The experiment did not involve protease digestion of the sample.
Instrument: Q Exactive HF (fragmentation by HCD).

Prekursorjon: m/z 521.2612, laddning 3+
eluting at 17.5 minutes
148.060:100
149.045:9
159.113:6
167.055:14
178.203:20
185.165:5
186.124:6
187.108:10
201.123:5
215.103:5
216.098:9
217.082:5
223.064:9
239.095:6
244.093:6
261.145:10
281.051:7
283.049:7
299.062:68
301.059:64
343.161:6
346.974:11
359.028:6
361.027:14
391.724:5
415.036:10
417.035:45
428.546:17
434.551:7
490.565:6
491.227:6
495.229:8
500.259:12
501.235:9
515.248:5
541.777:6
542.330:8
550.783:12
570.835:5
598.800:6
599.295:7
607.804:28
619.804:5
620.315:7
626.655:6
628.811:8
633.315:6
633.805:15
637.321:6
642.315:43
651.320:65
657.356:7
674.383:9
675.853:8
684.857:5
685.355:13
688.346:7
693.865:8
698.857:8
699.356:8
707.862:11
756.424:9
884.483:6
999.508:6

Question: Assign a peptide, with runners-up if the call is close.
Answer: GKKEVDVQDTNSLE - very strong

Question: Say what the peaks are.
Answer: 148.060 y(1), 186.124 b(2), 187.108 int(VD-CO), 201.123 int(SL), 215.103 int(VD), 216.098 int(TN), 217.082 int(DT), 244.093 int(QD), 261.145 y(2), 343.161 int(DVQ), 500.259 b(9)^2+, 541.777 b(10)-H2O^2+, 542.330 b(5), 550.783 b(10)^2+, 598.800 b(11)-H2O^2+, 599.295 b(11)-NH3^2+, 607.804 b(11)^2+, 642.315 b(12)-H2O^2+, 651.320 b(12)^2+, 657.356 b(6), 698.857 b(13)-H2O^2+, 699.356 b(13)-NH3^2+, 707.862 b(13)^2+, 756.424 b(7), 884.483 b(8), 999.508 b(9)

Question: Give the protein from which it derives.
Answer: Cysteine proteinase inhibitor (LOC112285973, A0A7I4FUM6), residues 4 to 17 (other genes whose proteins hold it: 2).